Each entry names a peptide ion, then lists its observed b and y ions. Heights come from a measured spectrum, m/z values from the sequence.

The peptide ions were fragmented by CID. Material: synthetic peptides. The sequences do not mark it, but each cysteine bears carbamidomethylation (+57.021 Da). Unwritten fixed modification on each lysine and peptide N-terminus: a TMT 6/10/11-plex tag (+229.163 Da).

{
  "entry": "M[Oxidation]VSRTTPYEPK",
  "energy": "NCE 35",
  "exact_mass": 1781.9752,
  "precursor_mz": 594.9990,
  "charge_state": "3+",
  "peakList": [[376.276,59,"y(1)"],[431.747,59,"y(5)²⁺"],[473.328,999,"y(2)"],[602.371,59,"y(3)"],[610.845,59,"y(8)²⁺"],[655.834,294,"b(9)²⁺"],[703.896,118,"y(10)²⁺"],[704.361,118,"b(10)²⁺"],[862.487,176,"y(5)"]]
}

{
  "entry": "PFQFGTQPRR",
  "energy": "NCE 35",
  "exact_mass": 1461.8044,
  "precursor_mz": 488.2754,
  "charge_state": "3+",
  "peakList": [[175.119,90,"y(1)"],[214.640,20,"y(3)²⁺"],[278.669,10,"y(4)²⁺"],[329.193,30,"y(5)²⁺"],[357.704,30,"y(6)²⁺"],[428.273,110,"y(3)"],[431.238,70,"y(7)²⁺"],[474.291,999,"b(2)"],[556.331,20,"y(4)"],[568.802,40,"y(9)²⁺"],[602.350,270,"b(3)"],[644.854,430,"b(9)²⁺"],[657.379,10,"y(5)"],[714.401,20,"y(6)"],[749.418,60,"b(4)"],[806.440,50,"b(5)"],[907.488,20,"b(6)"],[1035.546,20,"b(7)"]]
}

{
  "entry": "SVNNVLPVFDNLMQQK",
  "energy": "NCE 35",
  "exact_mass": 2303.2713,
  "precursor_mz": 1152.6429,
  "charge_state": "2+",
  "peakList": [[376.276,40,"y(1)"],[416.271,30,"b(2)"],[504.334,40,"y(2)"],[530.314,70,"b(3)"],[626.831,10,"y(8)²⁺"],[632.393,60,"y(3)"],[644.357,320,"b(4)"],[724.892,20,"y(10)²⁺"],[743.425,549,"b(5)"],[763.433,80,"y(4)"],[856.509,689,"b(6)"],[876.517,40,"y(5)"],[953.562,30,"b(7)"],[990.560,390,"y(6)"],[1052.630,110,"b(8)"],[1105.587,90,"y(7)"],[1199.699,40,"b(9)"],[1252.656,160,"y(8)"],[1314.725,200,"b(10)"],[1351.724,30,"y(9)"],[1428.768,20,"b(11)"],[1448.777,999,"y(10)"],[1541.853,30,"b(12)"],[1561.861,280,"y(11)"],[1660.929,40,"y(12)"],[1672.893,30,"b(13)"],[1774.972,30,"y(13)"],[1800.952,30,"b(14)"],[1889.015,30,"y(14)"],[1929.010,20,"b(15)"]]
}

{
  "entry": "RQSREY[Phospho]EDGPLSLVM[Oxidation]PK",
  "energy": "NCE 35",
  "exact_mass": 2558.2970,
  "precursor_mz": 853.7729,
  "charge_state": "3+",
  "peakList": [[301.185,10,"b(3)²⁺"],[376.276,100,"y(1)"],[379.235,10,"b(4)²⁺"],[386.271,20,"b(1)"],[443.756,10,"b(5)²⁺"],[473.328,160,"y(2)"],[565.346,20,"y(8)²⁺"],[620.364,60,"y(3)"],[629.793,30,"b(7)²⁺"],[687.306,330,"b(8)²⁺"],[715.892,30,"y(11)²⁺"],[719.432,60,"y(4)"],[757.463,10,"b(4)"],[764.343,20,"b(10)²⁺"],[820.885,999,"b(11)²⁺"],[832.516,709,"y(5)"],[837.407,30,"y(12)²⁺"],[864.401,20,"b(12)²⁺"],[919.548,30,"y(6)"],[920.943,110,"b(13)²⁺"],[970.477,190,"b(14)²⁺"],[1043.995,130,"b(15)²⁺"],[1129.685,10,"y(8)"],[1186.707,150,"y(9)"],[1373.605,30,"b(8)"]]
}

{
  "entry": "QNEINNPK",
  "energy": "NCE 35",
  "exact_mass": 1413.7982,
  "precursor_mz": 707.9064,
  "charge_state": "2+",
  "peakList": [[358.229,220,"b(1)"],[376.276,220,"y(1)"],[472.272,90,"b(2)"],[473.328,999,"y(2)"],[587.371,110,"y(3)"],[601.314,699,"b(3)"],[701.414,350,"y(4)"],[714.398,100,"b(4)"],[814.498,280,"y(5)"],[828.441,440,"b(5)"],[942.484,819,"b(6)"],[943.541,360,"y(6)"],[1039.537,100,"b(7)"],[1057.584,480,"y(7)"]]
}

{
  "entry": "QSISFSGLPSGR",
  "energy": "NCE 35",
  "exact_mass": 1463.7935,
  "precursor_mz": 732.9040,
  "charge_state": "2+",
  "peakList": [[232.140,20,"y(2)"],[319.172,20,"y(3)"],[358.229,430,"b(1)"],[416.225,659,"y(4)"],[445.261,320,"b(2)"],[529.309,130,"y(5)"],[558.345,360,"b(3)"],[586.331,160,"y(6)"],[645.377,270,"b(4)"],[673.363,250,"y(7)"],[792.445,170,"b(5)"],[820.431,230,"y(8)"],[879.477,170,"b(6)"],[907.463,699,"y(9)"],[936.499,430,"b(7)"],[1020.547,320,"y(10)"],[1049.583,999,"b(8)"],[1107.579,749,"y(11)"],[1233.668,30,"b(10)"],[1290.689,130,"b(11)"]]
}

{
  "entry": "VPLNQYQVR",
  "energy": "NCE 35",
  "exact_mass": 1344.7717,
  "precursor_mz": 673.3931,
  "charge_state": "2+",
  "peakList": [[329.239,300,"b(1)"],[509.277,30,"y(8)²⁺"],[539.375,30,"b(3)"],[565.309,20,"y(4)"],[653.418,20,"b(4)"],[693.368,10,"y(5)"],[781.477,50,"b(5)"],[807.411,40,"y(6)"],[920.495,20,"y(7)"],[944.540,30,"b(6)"],[1017.548,999,"y(8)"],[1072.599,30,"b(7)"],[1171.667,30,"b(8)"]]
}